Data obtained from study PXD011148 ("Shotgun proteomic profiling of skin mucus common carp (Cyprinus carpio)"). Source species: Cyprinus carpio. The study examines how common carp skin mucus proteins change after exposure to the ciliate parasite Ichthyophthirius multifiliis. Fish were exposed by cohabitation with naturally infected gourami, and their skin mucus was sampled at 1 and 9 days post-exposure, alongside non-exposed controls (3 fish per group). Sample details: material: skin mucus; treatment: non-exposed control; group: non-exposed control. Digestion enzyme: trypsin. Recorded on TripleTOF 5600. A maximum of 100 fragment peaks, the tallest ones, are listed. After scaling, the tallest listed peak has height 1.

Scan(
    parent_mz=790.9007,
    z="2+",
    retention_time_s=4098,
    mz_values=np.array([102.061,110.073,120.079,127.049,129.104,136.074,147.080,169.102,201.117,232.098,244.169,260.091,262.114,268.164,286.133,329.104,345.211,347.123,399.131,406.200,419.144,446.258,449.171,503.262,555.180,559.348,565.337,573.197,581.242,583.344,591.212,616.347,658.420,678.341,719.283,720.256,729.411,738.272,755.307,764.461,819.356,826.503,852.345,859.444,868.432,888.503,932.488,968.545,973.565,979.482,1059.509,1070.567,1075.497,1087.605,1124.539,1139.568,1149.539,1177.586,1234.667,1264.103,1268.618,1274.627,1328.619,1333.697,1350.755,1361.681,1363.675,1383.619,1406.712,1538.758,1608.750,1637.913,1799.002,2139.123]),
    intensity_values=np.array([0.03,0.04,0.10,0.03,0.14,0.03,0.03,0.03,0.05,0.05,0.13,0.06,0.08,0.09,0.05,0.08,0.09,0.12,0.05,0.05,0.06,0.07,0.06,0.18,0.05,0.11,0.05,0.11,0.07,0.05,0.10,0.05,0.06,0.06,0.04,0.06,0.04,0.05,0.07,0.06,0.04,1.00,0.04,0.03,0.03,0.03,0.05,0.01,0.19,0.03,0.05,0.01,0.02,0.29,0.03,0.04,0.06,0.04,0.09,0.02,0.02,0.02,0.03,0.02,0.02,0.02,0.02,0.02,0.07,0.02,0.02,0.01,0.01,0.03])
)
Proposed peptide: SSGDFNFPAVLTTPK (secure)
Mods: none | Molecular formula: C72H109N17O23 | Theoretical neutral mass: 1579.7882 Da | Precursor error: -0.9 ppm | Explained intensity: 54% | Bond coverage: 11 of 14 | Source protein: Apolipoprotein B-100-like (LOC109112646, A0A9R0BGJ3) | Protein positions: 1249-1263
Fragment annotation: y2 244.169; y3 345.211; y4 446.258; y5 559.348; y6 658.420; y8 826.503; y9 973.565; y10 1087.605; y11 1234.667; y13 1406.712; b4 347.123; b7 755.307; b8 852.345; y10-NH3 1070.567; b4-H2O 329.104; b6-NH3 591.212; b7-NH3 738.272; internal PAV 268.164; internal PAVLTT 583.344; F immonium 120.079